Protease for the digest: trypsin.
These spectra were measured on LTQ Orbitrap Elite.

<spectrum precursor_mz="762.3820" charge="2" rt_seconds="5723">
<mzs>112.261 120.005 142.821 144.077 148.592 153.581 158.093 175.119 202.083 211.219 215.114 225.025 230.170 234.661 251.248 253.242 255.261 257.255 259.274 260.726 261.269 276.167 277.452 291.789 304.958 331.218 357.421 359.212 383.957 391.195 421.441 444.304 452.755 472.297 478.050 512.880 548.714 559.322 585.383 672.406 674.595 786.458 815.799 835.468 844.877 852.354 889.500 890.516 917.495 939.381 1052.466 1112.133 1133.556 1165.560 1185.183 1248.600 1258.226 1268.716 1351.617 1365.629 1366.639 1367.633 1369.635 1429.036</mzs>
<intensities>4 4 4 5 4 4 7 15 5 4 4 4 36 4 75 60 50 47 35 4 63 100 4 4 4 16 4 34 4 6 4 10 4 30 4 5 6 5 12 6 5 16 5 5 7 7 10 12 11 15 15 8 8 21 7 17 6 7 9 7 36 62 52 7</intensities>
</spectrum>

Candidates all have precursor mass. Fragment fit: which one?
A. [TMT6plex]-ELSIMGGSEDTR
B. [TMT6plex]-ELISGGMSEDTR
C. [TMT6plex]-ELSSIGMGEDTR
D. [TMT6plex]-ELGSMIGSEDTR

Candidate B. How many b and y ions match? 13 for A, 15 for B, 10 for C and 10 for D.

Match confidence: firm, 99%
Peak assignments: 158.093 [y1-NH3], 175.119 [y1], 202.083 [internal SGG], 230.170 [intact tag], 276.167 [y2], 331.218 [a1], 359.212 [b1], 391.195 [y3], 444.304 [a2], 472.297 [b2], 585.383 [b3], 672.406 [b4], 786.458 [b6], 852.354 [y8], 889.500 [a7], 917.495 [b7], 939.381 [y9], 1052.466 [y10], 1133.556 [b9], 1165.560 [y11], 1248.600 [b10]